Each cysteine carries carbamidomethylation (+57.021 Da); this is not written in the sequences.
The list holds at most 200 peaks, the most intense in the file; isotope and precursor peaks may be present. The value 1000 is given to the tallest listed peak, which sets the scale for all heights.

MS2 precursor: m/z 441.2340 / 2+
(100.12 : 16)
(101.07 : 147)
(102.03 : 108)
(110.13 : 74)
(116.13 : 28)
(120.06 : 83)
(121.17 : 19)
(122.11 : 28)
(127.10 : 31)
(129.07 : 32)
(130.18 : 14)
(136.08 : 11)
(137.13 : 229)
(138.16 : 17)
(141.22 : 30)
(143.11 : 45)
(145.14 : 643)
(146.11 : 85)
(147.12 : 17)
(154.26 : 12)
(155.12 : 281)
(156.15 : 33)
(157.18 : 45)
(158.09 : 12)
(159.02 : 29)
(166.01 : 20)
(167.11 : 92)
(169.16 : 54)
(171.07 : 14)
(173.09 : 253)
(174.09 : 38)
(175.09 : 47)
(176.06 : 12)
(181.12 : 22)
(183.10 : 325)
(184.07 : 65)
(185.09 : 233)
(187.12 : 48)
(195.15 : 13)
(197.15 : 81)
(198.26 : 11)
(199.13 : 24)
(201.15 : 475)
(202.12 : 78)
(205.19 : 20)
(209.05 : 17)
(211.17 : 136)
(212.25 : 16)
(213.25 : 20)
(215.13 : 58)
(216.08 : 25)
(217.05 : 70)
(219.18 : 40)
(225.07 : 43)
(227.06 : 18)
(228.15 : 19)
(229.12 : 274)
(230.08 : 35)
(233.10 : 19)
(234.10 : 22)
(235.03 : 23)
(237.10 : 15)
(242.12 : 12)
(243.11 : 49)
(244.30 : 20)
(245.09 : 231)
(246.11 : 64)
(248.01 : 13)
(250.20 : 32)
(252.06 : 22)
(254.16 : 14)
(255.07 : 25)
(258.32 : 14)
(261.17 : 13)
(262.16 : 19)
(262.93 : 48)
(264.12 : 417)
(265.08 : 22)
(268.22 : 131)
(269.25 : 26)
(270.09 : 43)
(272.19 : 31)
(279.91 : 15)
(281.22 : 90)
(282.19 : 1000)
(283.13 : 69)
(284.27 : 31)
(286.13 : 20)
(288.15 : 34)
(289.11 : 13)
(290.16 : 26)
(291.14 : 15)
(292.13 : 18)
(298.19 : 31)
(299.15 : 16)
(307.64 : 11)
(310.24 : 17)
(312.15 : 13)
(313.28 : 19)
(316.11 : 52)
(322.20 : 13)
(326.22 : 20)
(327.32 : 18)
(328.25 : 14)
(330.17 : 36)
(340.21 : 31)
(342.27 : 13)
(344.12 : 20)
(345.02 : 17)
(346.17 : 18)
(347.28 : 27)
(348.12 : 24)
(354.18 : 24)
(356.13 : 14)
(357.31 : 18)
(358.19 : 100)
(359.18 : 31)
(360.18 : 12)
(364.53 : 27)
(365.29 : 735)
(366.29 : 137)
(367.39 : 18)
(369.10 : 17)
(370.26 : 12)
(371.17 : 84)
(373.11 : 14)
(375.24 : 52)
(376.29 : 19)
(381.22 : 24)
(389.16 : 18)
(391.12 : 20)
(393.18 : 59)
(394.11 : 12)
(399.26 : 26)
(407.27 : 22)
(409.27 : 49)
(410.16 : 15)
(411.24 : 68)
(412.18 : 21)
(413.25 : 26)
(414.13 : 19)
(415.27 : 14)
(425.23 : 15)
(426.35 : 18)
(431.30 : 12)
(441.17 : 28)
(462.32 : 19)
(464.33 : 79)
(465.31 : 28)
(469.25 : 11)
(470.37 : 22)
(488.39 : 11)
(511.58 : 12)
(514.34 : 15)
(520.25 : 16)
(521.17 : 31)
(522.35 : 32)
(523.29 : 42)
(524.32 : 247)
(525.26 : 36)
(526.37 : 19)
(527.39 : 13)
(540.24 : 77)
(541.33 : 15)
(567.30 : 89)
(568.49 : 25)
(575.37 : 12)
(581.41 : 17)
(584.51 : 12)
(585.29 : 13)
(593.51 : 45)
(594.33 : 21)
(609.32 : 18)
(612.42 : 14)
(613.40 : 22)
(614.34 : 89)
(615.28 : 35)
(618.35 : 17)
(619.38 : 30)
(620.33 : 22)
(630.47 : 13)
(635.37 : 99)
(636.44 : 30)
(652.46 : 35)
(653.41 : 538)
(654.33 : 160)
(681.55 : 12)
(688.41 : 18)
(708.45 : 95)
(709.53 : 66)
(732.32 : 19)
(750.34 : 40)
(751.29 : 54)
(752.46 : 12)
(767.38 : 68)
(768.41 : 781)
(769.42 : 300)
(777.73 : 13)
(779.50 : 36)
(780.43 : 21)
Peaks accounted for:
y1: 185.09
y2: 282.19
y3: 411.24
y4: 524.32
y5: 653.41
y6: 768.41
b2: 229.12
b3: 358.19
y1-H2O: 167.11
y2-H2O: 264.12
y3-H2O: 393.18
y5-H2O: 635.37
y6-H2O: 750.34
b2-H2O: 211.17
b3-H2O: 340.21
a2: 201.15
a3: 330.17
b3 isotope: 359.18
y3-H2O isotope: 394.11
y3 isotope: 412.18
y4 isotope: 525.26
y5-H2O isotope: 636.44
y5 isotope: 654.33
y6 isotope: 769.42
Leading candidate: IDELEPR(+10) (confidence 99%)
Monoisotopic mass: 880.4530 Da; Precursor mass error: +0.5 ppm; Matched intensity: 39%; Source protein: Neutral alpha-glucosidase AB (GANAB, Q14697); Residues: 103-109; Protein's organism: Homo sapiens; Precursor neutral mass: 880.453 Da; Order not fixed by the main ion series: none

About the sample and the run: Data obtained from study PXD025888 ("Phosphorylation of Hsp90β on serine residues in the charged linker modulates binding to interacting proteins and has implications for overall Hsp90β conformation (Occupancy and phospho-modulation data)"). The sample was sourced from Homo sapiens. Acquisition was done on Orbitrap Fusion. Expect fragment mass errors of up to 0.5 m/z.